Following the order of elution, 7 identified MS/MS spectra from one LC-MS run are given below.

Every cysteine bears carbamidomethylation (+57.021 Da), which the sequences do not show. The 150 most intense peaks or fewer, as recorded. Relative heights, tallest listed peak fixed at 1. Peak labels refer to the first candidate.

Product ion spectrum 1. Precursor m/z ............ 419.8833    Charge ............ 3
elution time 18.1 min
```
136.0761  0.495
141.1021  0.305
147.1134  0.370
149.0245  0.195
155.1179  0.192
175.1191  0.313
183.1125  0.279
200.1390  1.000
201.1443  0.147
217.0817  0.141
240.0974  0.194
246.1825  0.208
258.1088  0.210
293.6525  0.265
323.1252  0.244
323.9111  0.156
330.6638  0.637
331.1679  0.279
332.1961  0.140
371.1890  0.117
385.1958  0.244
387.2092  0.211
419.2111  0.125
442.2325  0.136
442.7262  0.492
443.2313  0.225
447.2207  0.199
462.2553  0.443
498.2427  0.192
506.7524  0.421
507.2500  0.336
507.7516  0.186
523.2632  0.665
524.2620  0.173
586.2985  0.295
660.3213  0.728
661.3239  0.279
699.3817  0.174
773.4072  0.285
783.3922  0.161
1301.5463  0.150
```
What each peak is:
y1: 175.1191
y4: 523.2632
y5: 660.3213
y5^2: 330.6638
y6: 773.4072
y6^2: 387.2092
b8^2: 506.7524
y7-17^2: 442.7262
a2: 200.1390
int. EQ-18: 240.0974
int. EQ: 258.1088
immonium Y: 136.0761
a2 isotope: 201.1443
y5^2 isotope: 331.1679
y7-17^2 isotope: 443.2313
b8^2 isotope: 507.2500
b8^2 2nd isotope: 507.7516
y4 isotope: 524.2620
y5 isotope: 661.3239
Ranking:
#1 NIEQIHNYAR, 0.99

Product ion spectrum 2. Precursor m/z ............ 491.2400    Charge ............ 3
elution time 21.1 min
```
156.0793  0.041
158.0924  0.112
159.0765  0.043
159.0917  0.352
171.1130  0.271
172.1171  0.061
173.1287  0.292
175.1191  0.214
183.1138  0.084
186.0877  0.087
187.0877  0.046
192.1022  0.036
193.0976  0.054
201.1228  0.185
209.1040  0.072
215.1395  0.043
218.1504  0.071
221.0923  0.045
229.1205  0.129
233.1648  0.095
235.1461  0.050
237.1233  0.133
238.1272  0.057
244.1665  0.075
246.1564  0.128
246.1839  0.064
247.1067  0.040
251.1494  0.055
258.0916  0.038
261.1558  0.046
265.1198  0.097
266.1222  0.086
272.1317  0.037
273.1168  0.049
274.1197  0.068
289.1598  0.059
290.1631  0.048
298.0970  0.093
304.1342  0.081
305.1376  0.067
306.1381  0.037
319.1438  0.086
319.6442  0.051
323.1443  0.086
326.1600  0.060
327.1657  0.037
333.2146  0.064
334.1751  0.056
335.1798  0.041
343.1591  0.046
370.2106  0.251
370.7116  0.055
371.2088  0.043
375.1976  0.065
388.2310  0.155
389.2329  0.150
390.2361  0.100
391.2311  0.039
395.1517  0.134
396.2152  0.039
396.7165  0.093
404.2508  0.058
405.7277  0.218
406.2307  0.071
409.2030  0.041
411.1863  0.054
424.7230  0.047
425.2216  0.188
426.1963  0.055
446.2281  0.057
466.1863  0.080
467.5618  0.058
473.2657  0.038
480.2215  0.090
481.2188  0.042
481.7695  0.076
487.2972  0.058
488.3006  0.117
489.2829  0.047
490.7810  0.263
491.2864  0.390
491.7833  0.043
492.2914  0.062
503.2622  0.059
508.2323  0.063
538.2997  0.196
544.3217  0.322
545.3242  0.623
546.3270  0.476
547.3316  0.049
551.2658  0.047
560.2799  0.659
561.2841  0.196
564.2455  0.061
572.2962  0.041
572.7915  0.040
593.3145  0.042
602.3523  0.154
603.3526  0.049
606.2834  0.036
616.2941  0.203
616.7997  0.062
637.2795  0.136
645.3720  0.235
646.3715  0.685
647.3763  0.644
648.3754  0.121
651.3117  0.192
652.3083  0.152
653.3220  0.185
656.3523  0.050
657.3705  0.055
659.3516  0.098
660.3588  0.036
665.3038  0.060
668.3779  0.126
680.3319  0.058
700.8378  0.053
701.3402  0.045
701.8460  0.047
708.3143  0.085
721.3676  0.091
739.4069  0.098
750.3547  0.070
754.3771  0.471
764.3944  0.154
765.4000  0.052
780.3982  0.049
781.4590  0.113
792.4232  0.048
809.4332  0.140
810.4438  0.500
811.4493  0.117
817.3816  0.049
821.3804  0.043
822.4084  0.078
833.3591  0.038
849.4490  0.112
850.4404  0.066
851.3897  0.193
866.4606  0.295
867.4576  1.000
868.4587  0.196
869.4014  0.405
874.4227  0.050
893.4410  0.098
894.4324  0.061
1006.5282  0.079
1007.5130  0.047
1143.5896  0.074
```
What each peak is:
y2: 246.1839
y3: 333.2146
y4: 404.2508
y6: 651.3117
y6^2: 326.1600
y7: 764.3944
y8: 893.4410
y9: 1006.5282
y10: 1143.5896
y10^2: 572.2962
y12^2: 700.8378
y12^3: 467.5618
b4: 466.1863
b6: 708.3143
y5-18: 473.2657
y12^2 isotope: 701.3402
y12^2 2nd isotope: 701.8460
y7 isotope: 765.4000
Ranking:
#1 APCHIELCSASVK, 0.90
Probable co-eluting peptide: NAHSATTWSGQYVGGAEAR, charge 4, m/z 491.48; its peaks: y1 175.1191, b2 186.0877, y2 246.1564, b3 323.1443, y3 375.1976, b5 481.2188, y6 560.2799, y7 659.3516, y8 822.4084

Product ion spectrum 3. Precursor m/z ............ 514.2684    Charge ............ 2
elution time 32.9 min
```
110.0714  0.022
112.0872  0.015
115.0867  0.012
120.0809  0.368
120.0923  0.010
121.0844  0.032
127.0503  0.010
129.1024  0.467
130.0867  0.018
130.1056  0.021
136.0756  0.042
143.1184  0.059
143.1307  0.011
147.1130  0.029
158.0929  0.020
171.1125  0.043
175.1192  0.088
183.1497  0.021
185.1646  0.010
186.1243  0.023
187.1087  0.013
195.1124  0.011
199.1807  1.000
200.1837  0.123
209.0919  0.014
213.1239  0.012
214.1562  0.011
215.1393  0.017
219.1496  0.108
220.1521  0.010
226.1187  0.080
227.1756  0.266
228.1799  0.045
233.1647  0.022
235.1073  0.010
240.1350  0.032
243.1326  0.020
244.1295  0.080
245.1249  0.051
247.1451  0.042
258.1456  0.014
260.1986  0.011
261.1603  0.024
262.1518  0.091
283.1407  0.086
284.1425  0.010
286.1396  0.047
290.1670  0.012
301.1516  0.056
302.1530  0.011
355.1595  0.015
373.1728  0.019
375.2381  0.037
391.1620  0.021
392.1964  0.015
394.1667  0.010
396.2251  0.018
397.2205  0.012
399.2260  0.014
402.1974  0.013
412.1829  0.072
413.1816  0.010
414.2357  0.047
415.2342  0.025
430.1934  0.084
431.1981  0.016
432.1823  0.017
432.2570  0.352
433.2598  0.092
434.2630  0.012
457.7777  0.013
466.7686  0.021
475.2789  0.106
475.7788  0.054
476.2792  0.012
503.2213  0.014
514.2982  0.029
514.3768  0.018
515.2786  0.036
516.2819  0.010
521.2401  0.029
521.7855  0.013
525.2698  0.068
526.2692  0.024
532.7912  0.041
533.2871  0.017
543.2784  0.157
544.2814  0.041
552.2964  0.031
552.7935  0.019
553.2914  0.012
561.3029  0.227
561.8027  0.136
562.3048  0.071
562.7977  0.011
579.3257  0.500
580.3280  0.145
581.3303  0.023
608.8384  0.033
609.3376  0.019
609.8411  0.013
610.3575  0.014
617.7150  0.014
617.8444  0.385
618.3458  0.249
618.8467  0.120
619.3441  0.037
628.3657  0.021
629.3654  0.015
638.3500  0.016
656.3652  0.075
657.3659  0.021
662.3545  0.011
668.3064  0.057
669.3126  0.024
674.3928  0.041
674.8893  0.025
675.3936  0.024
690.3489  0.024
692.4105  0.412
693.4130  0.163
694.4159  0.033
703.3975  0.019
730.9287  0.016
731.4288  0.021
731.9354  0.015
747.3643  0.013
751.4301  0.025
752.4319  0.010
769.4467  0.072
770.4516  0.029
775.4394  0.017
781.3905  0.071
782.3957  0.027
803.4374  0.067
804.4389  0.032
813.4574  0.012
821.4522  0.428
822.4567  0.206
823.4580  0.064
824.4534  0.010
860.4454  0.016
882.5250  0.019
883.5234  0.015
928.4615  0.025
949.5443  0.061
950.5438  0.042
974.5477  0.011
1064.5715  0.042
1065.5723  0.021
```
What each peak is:
y1: 147.1130
y3: 392.1964
y4: 521.2401
y5: 668.3064
y6: 781.3905
y7: 928.4615
b2: 247.1451
y1-18: 129.1024
y1-17: 130.0867
a2: 219.1496
immonium F: 120.0809
immonium F isotope: 121.0844
y1-18 isotope: 130.1056
a2 isotope: 220.1521
y5 isotope: 669.3126
y6 isotope: 782.3957
Ranking:
#1 VFIFENMK, 0.90

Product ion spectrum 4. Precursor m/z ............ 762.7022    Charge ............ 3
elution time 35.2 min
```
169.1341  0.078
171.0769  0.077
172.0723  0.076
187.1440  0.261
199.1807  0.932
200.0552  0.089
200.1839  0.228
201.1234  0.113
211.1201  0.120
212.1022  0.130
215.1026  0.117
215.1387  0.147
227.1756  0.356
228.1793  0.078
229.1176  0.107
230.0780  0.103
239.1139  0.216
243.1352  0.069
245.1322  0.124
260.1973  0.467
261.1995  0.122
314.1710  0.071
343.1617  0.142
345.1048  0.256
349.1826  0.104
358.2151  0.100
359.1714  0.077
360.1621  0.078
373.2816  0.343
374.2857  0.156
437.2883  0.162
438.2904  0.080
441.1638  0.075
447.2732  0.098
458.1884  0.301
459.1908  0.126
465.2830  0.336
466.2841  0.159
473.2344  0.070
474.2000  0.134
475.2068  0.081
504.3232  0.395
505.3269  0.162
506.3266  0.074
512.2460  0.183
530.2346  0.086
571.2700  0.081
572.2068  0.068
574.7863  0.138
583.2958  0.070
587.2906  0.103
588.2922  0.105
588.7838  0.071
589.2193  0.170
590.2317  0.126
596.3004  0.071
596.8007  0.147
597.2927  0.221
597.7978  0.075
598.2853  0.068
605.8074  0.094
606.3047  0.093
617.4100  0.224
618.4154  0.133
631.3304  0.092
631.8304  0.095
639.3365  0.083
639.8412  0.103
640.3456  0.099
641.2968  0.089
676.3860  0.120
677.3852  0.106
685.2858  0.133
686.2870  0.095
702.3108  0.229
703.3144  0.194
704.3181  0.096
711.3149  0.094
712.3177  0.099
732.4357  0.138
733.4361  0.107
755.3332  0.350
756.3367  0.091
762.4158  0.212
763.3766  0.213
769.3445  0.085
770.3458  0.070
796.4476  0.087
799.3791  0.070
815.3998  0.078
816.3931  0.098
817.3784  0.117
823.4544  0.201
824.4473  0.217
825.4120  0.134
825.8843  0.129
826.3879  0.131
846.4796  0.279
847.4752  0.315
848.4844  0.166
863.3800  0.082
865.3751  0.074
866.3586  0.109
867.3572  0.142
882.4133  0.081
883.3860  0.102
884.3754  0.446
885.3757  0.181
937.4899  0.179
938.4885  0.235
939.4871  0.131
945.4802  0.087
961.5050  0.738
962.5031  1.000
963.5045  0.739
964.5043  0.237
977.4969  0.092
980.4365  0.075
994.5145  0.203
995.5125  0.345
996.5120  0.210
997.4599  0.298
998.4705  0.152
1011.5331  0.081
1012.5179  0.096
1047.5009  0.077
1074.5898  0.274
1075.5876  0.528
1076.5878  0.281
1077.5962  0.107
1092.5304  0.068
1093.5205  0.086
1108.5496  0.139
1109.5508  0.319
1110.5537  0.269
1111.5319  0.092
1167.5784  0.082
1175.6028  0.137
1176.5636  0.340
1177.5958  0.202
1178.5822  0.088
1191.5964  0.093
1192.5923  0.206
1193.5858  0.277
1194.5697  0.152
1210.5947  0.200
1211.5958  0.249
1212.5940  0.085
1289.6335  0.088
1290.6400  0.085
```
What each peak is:
y3: 349.1826
y4: 512.2460
y5: 641.2968
y6: 755.3332
y7: 884.3754
y8: 997.4599
b2: 215.1026
b3: 314.1710
b9: 1047.5009
b11: 1289.6335
y7-18: 866.3586
y7-17: 867.3572
y8-17: 980.4365
y9-18: 1092.5304
y9-17: 1093.5205
y6 isotope: 756.3367
y7 isotope: 885.3757
y8 isotope: 998.4705
b11 isotope: 1290.6400
Ranking:
#1 VDVLDKFDDEILENEYSSR, 0.90

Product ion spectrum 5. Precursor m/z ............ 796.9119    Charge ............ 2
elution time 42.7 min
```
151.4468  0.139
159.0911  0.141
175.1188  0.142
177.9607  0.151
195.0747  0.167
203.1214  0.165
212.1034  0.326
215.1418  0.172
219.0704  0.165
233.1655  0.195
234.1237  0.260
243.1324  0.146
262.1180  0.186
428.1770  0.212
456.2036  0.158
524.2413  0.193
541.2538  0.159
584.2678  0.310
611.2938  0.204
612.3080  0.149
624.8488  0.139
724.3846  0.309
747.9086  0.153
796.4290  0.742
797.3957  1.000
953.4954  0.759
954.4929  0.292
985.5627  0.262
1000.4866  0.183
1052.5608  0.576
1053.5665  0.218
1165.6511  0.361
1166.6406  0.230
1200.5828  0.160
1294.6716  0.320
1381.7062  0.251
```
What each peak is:
y1: 175.1188
y5: 611.2938
y6: 724.3846
y8: 953.4954
y9: 1052.5608
y10: 1165.6511
y11: 1294.6716
y12: 1381.7062
b2: 212.1034
b4: 428.1770
b5: 541.2538
b2-17: 195.0747
b5-17: 524.2413
int. EI: 243.1324
y8 isotope: 954.4929
y9 isotope: 1053.5665
Ranking:
#1 NPSEIVTQIFSMAR, 0.99

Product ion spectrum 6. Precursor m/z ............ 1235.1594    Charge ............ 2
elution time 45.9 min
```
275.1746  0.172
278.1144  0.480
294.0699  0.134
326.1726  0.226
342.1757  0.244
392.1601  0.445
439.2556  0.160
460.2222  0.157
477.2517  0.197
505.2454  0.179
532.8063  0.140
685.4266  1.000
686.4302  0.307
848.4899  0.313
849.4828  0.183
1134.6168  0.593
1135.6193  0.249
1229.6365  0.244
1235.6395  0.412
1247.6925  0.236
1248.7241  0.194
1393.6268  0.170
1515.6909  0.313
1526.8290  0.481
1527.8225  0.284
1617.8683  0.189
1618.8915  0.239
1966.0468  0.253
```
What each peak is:
y2: 275.1746
y6: 685.4266
y7: 848.4899
y10: 1134.6168
y11: 1247.6925
y14: 1617.8683
b2: 278.1144
b3: 392.1601
b4: 505.2454
int. NNI: 342.1757
y6 isotope: 686.4302
y10 isotope: 1135.6193
Ranking:
#1 YNNIFSIEQILGTQYPSILQK, 0.90

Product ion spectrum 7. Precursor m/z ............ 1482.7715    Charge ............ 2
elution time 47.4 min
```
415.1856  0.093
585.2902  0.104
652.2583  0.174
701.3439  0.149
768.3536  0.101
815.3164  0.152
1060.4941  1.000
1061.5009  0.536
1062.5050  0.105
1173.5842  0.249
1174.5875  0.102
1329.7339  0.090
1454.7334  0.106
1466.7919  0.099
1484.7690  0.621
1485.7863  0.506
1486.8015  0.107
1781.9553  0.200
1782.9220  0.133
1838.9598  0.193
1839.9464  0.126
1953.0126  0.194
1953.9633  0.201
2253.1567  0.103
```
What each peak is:
y5: 701.3439
y8: 1060.4941
y9: 1173.5842
y12: 1484.7690
y15: 1781.9553
y16: 1838.9598
y17: 1953.0126
int. LDAD: 415.1856
int. PFDYE: 652.2583
y8 isotope: 1061.5009
y8 2nd isotope: 1062.5050
y9 isotope: 1174.5875
Ranking:
#1 GASVGILDADINGPSLPTLLPFDYEYVK, 0.90

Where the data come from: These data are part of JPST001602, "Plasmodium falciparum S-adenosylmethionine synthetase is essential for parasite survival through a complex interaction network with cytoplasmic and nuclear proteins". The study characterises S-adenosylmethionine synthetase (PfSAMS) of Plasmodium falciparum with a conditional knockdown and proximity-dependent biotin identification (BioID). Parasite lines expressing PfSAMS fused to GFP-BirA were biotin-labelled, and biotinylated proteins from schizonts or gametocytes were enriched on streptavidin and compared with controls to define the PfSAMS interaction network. Experimental condition: organism: Plasmodium falciparum; strain: NF54; extract: streptavidin pull-down of biotinylated proteins; method: nanoLC-MS/MS Orbitrap Exploris 480 DDA positive mode. Proteins were proteolysed with trypsin. MS/MS fragmentation: HCD.